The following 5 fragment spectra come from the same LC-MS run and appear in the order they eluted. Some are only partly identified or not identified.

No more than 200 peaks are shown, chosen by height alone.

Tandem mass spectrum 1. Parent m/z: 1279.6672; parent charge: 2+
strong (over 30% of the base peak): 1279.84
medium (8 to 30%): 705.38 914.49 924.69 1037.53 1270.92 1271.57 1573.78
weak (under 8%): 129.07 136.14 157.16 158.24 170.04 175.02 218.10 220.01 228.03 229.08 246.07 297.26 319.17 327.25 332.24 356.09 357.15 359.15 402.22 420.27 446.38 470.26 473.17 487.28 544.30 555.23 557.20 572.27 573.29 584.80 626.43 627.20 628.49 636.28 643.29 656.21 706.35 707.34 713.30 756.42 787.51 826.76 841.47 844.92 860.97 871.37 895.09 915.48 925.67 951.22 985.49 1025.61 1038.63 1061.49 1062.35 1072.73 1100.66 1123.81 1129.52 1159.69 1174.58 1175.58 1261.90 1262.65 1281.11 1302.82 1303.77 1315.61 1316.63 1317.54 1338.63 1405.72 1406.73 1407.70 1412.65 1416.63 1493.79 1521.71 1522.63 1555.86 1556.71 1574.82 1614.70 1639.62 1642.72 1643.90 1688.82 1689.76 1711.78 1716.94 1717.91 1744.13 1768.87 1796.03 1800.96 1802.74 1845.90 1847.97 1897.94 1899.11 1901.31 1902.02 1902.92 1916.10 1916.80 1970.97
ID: NMINVALNN[+0.9840]GTLQHPVKGVHTGSR
Chance of being right: 0.99
Assigned peaks: y1 = 175.02; a2 = 218.10; b2-H2O = 228.03; b2 = 246.07; y3 = 319.17; b3 = 359.15; y4-H2O = 402.22; y4 = 420.27; b4 = 473.17; a5 = 544.30; b5-NH3 = 555.23; y5 = 557.20; b5 = 572.27; b5 13C = 573.29; b6 = 643.29; y6 = 656.21; y7 = 713.30; b7 = 756.42; y15(2+) = 787.51; y8 = 841.47; y16(2+) = 844.92; b17-H2O(2+) = 914.49; b9 = 985.49; y10 = 1037.53; y10 13C = 1038.63; y21(2+) = 1100.66; y11 = 1174.58; y11 13C = 1175.58; precursor-H2O(2+) = 1270.92; precursor-NH3(2+) = 1271.57; a14 = 1493.79; b14 = 1521.71; b14 13C = 1522.63; y15-H2O = 1555.86; y15-NH3 = 1556.71; y15 = 1573.78; y15 13C = 1574.82; y16 = 1688.82; y16 13C = 1689.76; y17 = 1802.74; b17 = 1845.90; y18-H2O = 1897.94; y18-H2O 13C = 1899.11; b18 = 1902.92; y18 = 1916.10

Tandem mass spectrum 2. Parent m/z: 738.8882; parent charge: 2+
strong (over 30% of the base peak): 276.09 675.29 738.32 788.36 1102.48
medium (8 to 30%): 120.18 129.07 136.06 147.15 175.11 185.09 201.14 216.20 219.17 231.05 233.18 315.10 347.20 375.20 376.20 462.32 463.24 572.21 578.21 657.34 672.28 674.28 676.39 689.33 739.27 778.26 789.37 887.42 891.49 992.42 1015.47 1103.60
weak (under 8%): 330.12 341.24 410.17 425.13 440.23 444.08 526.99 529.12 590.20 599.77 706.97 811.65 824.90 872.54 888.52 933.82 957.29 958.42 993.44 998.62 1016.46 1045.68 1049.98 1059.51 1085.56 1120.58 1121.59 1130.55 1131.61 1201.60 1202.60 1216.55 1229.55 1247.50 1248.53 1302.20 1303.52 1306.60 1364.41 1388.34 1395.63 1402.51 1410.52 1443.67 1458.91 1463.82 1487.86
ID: GAFVSQVLPN[+0.9840]SSAAK
Chance of being right: 0.99
Assigned peaks: immonium F = 120.18; b2 = 129.07; y1 = 147.15; y2-NH3 = 201.14; b3 = 276.09; a4 = 347.20; b4 = 375.20; y4 = 376.20; b5 = 462.32; y5 = 463.24; b6-H2O = 572.21; y6 = 578.21; b6 = 590.20; y7-H2O = 657.34; b7-NH3 = 672.28; y7 = 675.29; y7 13C = 676.39; b7 = 689.33; y8 = 788.36; y8 13C = 789.37; y9 = 887.42; y9 13C = 888.52; y10-NH3 = 998.62; y10 = 1015.47; y10 13C = 1016.46; y11-NH3 = 1085.56; y11 = 1102.48; y11 13C = 1103.60; y12 = 1201.60; y12 13C = 1202.60

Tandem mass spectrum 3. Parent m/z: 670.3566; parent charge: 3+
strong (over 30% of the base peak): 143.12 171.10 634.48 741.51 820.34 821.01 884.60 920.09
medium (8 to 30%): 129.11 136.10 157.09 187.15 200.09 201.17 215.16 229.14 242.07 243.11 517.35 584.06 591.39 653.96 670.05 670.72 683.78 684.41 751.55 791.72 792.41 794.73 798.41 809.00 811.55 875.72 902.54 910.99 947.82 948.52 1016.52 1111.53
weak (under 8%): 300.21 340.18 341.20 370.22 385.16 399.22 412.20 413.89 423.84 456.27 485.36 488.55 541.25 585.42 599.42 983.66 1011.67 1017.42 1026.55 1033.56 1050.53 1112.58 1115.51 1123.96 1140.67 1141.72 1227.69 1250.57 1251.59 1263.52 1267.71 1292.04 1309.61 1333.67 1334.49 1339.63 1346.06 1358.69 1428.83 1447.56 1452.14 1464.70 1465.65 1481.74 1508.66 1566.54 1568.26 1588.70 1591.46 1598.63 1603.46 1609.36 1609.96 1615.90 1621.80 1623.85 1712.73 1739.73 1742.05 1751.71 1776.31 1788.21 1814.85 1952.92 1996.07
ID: no reliable match

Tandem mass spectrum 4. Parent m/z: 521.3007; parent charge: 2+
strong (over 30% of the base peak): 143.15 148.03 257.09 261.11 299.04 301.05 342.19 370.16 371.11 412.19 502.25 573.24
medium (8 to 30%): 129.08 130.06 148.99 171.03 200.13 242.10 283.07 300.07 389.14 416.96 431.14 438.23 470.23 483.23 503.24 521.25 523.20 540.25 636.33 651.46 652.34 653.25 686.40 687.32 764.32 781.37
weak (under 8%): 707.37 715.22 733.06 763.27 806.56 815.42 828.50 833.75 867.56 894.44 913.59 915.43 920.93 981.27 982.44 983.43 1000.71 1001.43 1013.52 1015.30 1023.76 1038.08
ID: AANIIGIQIE
Chance of being right: 0.99
Assigned peaks: y1-H2O = 130.06; b2 = 143.15; y1 = 148.03; b3 = 257.09; y2 = 261.11; a4 = 342.19; b4 = 370.16; y3 = 389.14; b5 = 483.23; y4 = 502.25; b6 = 540.25; b7-NH3 = 636.33; b7 = 653.25; b8-H2O = 763.27; b8-NH3 = 764.32; b8 = 781.37; b9 = 894.44

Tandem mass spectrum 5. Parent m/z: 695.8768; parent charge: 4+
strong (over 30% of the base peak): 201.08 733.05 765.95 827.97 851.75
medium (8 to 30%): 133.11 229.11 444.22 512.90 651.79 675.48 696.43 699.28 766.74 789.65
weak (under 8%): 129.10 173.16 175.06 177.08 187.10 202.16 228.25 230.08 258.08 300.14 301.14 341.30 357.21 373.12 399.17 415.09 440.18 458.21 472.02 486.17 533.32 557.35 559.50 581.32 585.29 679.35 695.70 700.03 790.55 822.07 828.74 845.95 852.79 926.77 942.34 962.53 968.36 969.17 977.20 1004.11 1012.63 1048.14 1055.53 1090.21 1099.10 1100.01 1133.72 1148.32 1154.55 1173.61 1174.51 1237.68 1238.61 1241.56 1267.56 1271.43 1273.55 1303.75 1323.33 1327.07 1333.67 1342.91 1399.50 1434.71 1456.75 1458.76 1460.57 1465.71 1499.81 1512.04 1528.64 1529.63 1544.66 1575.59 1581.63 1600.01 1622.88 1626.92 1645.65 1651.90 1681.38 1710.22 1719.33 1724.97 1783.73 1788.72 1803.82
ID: ERDLSLNVQLKDN[+0.9840]IAQLNQEIAVR
Chance of being right: 0.35
Alternatives: ERDLSLNVQLKDNIAQ[+0.9840]LNQEIAVR (prob. 0.25); ERDLSLNVQLKDNIAQLNQ[+0.9840]EIAVR (prob. 0.10); ERDLSLNVQLKDNIAQLN[+0.9840]QEIAVR (prob. 0.05); anything else (prob. 0.25)
Assigned peaks under the best match: y3(2+) = 173.16; y1 = 175.06; b3(2+) = 201.08; a2 = 258.08; a3 = 373.12; y4-H2O = 440.18; y4 = 458.21; y8(2+) = 472.02; y17(3+) or b17(3+) = 651.79; y17(2+) = 977.20; b9 = 1055.53

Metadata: Digestion: trypsin. Spectra from Orbitrap Fusion, fragmentation method HCD. The fragment scans are low resolution (about ±0.5 m/z).